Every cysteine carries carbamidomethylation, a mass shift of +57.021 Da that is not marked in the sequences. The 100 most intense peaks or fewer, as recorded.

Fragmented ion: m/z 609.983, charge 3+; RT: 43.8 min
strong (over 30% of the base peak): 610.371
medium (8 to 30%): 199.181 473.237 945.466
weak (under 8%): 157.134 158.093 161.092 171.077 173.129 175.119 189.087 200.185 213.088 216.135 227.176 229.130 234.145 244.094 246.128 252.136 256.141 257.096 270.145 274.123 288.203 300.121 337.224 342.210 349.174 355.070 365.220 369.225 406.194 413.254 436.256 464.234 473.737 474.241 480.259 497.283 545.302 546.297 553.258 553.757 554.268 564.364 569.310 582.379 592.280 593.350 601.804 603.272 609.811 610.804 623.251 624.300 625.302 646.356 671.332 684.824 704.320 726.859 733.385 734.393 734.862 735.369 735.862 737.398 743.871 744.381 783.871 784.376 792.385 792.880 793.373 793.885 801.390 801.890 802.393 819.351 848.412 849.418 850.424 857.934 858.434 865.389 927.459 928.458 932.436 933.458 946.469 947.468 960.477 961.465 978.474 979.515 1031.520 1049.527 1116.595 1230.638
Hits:
1. LIDQQNHNKIAFGDSK | firm, 99%
PTMs: none
Molecular formula: C79H126N24O26
Bonds covered: 12 of 15
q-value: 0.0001
Precursor neutral mass: 1826.927 Da
Order not shown by the fragments: N8-K9, S15-K16
Annotation: y(2) (234.145), y(3) (349.174), y(4) (406.194), y(5) (553.258), y(6) (624.300), y(7) (737.398), y(9) (979.515), y(10) (1116.595), y(11) (1230.638), y(13)++ (743.871), y(14)++ (801.390), y(15)++ (857.934), b(2) (227.176), b(3) (342.210), y(2)-H2O (216.135), y(12)-NH3++ (671.332), y(13)-H2O++ (734.862), y(13)-NH3++ (735.369), y(14)-H2O++ (792.385), y(14)-NH3++ (792.880), b(8)-H2O (945.466), b(8)-H2O++ (473.237), a(2) (199.181), DQ internal (244.094), a(2) isotope (200.185), b(8)-H2O++ isotope (473.737), b(8)-H2O++ 2nd isotope (474.241), y(6) isotope (625.302), y(14)++ isotope (801.890), y(14)++ 2nd isotope (802.393), y(15)++ isotope (858.434), b(8)-H2O isotope (946.469), b(8)-H2O 2nd isotope (947.468)

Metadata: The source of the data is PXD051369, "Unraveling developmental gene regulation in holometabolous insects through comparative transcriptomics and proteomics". Sampled organism(s): Bombyx mori. Conditions of this sample: material: whole animal; time: pupa, day 3 post-pupation; stage: pupa. The peptides result from digestion with trypsin. Instrument and fragmentation method: Orbitrap Exploris 480, HCD.